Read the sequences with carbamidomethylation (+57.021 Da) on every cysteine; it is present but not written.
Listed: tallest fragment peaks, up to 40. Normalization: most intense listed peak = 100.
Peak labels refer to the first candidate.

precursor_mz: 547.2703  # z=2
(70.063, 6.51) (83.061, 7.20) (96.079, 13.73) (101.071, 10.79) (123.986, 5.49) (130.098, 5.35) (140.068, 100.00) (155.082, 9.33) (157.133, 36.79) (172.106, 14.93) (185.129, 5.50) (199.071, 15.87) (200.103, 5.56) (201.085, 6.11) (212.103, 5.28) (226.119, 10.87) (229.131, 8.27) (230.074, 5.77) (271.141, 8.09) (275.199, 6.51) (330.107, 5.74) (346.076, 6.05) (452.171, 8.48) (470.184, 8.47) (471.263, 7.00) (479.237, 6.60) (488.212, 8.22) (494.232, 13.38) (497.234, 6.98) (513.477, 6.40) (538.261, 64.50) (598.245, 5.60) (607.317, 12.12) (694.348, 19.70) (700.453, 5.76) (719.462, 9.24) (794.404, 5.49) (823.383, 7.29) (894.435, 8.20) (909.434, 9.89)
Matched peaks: {"y4+": 494.232, "y5+ +I": 607.317, "y6+ +S": 694.348, "y7+ +E": 823.383, "y8+ +A": 894.435, "b2+ +QA": 200.103, "b3+ +A": 271.141, "b5-NH3+": 470.184, "a1+": 101.071, "a2+": 172.106, "precursor-H2O++": 538.261}
Proposed sequence: QAAESIGFDR
Confidence: 0.99
Also possible: none
Matched intensity: 34%; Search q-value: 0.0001; From protein: Circadian regulator (kaiC1, I3R3X5); Residues: 69-78; Observed mass: 1092.526 Da; Stretches of unproven order: Q1-A2, G7-R10

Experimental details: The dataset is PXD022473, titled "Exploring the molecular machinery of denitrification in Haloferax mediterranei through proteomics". Taxonomy: Haloferax mediterranei ATCC 33500. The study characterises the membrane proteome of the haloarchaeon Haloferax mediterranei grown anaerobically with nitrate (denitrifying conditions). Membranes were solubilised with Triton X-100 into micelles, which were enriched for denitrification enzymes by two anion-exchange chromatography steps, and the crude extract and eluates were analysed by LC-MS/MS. Enzyme used for proteolysis: trypsin. The method of fragmentation was CID.